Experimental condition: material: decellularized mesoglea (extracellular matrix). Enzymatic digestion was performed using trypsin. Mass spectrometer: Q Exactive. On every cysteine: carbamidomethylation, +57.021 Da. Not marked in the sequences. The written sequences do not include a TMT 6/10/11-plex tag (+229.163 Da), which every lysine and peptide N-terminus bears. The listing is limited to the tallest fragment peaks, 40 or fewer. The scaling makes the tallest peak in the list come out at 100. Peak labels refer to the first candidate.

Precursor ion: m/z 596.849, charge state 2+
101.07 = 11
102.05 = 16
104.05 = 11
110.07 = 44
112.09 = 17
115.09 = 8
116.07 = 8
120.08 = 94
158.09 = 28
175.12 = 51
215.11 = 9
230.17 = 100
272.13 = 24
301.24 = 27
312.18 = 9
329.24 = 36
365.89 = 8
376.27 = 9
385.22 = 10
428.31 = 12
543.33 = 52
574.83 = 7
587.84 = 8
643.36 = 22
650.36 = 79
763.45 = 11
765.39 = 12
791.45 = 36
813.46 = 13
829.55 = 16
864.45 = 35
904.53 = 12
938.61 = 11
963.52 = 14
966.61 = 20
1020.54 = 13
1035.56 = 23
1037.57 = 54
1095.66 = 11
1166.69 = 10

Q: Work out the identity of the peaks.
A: imm R-NH3 (112.09) | imm F (120.08) | y1-NH3 (158.09) | y1 (175.12) | y2-NH3 (215.11) | whole tag (230.17) | y3-NH3 (272.13) | a1 (301.24) | b1 (329.24) | y4-NH3 (385.22) | b2 (428.31) | b3 (543.33) | precursor-H2O²⁺ (587.84) | y6 (650.36) | a5 (763.45) | y7 (765.39) | b5 (791.45) | y8 (864.45) | b6 (904.53)

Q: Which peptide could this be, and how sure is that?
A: VVDTFLGGR
Confidence: very strong

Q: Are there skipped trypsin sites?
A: None were missed.

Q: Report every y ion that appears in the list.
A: y1, y6, y7 and y8.

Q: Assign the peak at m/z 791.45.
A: It is b5 at m/z 791.45: the first 5 residues (VVDTF), charge 1+.